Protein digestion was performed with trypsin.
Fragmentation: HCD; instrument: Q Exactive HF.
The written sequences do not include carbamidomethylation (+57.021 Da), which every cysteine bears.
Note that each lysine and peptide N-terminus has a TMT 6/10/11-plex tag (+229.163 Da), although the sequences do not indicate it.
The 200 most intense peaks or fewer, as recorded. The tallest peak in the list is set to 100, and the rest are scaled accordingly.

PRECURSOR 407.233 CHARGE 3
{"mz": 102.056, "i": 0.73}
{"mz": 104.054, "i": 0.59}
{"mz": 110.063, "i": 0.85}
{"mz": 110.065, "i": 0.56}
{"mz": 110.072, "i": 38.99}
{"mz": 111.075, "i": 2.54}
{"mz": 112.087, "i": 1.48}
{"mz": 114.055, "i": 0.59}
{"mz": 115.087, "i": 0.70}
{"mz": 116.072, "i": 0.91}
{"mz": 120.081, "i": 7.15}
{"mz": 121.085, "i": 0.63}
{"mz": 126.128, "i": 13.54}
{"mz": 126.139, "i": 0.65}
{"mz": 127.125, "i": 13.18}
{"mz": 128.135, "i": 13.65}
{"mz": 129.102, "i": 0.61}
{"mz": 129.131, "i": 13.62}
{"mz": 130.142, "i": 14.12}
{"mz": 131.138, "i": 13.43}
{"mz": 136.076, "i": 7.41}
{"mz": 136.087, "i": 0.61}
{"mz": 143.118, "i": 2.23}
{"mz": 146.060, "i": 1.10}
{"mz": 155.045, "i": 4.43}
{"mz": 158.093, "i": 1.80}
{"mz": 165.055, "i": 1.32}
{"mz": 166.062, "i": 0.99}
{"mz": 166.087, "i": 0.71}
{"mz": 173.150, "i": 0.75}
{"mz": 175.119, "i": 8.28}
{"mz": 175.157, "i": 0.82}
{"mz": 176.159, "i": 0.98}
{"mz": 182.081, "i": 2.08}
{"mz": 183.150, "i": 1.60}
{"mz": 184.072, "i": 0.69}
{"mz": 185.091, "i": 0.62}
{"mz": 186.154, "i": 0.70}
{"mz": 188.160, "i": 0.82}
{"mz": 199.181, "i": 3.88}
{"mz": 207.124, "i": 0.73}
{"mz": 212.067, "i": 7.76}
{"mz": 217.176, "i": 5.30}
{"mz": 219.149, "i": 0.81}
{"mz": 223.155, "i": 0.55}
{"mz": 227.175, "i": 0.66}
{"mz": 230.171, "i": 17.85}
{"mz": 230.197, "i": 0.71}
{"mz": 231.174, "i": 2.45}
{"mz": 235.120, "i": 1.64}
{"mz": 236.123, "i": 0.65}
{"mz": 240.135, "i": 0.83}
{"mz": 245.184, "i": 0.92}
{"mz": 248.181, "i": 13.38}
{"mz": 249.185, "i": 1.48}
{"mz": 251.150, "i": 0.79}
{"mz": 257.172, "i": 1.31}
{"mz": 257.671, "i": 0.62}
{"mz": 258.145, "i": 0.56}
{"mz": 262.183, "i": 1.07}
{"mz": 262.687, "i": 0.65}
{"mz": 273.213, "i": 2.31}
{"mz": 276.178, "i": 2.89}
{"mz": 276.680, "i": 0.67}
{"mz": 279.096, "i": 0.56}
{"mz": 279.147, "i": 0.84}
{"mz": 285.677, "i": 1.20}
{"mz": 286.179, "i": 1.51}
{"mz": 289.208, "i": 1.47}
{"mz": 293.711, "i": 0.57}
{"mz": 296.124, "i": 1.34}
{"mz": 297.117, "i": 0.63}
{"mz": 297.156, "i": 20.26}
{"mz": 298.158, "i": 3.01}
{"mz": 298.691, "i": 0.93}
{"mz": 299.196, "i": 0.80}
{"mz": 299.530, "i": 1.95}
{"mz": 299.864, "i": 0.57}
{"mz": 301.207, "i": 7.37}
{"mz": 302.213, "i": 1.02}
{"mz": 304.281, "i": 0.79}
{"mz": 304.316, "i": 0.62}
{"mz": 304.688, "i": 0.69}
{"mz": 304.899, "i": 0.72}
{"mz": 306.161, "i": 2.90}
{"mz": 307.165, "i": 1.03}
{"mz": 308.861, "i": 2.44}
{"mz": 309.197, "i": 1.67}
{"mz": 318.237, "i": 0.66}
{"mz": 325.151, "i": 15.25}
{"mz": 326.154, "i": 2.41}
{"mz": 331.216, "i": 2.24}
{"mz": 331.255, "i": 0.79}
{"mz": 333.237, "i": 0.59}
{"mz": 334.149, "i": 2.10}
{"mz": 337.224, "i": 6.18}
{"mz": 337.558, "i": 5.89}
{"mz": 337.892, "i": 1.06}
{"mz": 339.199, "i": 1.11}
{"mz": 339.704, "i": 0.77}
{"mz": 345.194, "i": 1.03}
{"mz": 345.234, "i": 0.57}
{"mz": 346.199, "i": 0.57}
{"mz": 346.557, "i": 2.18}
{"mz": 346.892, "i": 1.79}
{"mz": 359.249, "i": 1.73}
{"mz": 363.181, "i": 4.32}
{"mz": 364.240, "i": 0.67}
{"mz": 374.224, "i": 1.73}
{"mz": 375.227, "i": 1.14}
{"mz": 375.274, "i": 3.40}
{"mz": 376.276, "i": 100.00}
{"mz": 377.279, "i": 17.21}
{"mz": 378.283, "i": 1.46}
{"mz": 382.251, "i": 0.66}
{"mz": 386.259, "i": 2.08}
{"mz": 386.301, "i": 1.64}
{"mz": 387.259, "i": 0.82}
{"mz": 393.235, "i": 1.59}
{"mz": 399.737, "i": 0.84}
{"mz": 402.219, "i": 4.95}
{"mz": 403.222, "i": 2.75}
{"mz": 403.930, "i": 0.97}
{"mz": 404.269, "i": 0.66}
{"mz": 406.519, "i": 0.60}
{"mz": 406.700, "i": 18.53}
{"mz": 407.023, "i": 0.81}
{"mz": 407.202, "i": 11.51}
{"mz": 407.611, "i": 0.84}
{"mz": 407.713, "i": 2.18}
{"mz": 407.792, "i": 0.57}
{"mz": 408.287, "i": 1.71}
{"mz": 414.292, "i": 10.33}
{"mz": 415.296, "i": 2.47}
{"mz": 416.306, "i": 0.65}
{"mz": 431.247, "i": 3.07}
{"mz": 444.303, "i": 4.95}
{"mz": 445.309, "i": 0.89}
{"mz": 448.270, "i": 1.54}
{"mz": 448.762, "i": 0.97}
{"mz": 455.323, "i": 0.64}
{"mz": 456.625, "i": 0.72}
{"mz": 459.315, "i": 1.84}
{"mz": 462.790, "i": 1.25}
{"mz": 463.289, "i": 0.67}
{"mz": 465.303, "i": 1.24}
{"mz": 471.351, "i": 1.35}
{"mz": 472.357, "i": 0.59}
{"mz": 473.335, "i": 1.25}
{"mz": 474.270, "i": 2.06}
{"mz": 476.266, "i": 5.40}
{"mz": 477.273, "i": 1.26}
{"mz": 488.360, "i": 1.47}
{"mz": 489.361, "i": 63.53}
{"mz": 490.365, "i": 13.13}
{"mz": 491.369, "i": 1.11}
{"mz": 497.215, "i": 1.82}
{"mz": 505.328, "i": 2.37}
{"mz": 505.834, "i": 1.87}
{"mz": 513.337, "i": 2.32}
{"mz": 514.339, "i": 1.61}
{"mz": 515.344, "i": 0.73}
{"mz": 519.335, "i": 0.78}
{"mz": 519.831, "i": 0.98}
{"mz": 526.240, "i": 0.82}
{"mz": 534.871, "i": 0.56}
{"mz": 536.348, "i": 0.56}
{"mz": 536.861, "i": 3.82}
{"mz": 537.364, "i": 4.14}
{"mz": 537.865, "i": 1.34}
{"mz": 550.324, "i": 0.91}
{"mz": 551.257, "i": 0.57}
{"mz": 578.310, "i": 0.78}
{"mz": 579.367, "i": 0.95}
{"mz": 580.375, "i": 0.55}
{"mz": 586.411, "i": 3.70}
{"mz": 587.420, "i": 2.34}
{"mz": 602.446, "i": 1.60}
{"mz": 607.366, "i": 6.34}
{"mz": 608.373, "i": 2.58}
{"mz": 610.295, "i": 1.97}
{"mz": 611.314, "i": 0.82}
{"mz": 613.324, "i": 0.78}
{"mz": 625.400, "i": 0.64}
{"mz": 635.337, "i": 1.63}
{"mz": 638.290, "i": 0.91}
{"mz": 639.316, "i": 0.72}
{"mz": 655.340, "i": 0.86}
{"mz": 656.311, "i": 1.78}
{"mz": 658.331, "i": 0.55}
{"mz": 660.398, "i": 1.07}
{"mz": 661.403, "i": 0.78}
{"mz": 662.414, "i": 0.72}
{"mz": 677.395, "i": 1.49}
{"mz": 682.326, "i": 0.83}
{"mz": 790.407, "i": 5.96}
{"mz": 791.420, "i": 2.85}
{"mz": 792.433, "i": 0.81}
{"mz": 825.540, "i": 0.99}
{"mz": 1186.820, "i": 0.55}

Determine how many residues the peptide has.
8 residues.

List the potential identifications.
TLYHLGMR
Probability correct: 99%

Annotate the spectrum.
- imm. H, 110.072
- cleaved tag, 230.171
- tag reporter, 130.142
- tag reporter, 128.135
- tag reporter, 129.131
- tag reporter, 126.128
- tag reporter, 131.138
- tag reporter, 127.125
- y1, 175.119
- imm. Y, 136.076
- b3, 607.366
- y4, 476.266
- b2, 444.303
- y3, 363.181
- y2, 306.161
- b3 isotope, 608.373
- imm. H isotope, 111.075
- cleaved tag isotope, 231.174
- b1, 331.216
- y1-NH3, 158.093
- imm. R-NH3, 112.087
- y4 isotope, 477.273
- y2 isotope, 307.165
- b6-H2O^2+, 448.762
- a3, 579.367
- b2 isotope, 445.309
- y5, 613.324
- a2, 416.306
- imm. M, 104.054
- a3 isotope, 580.375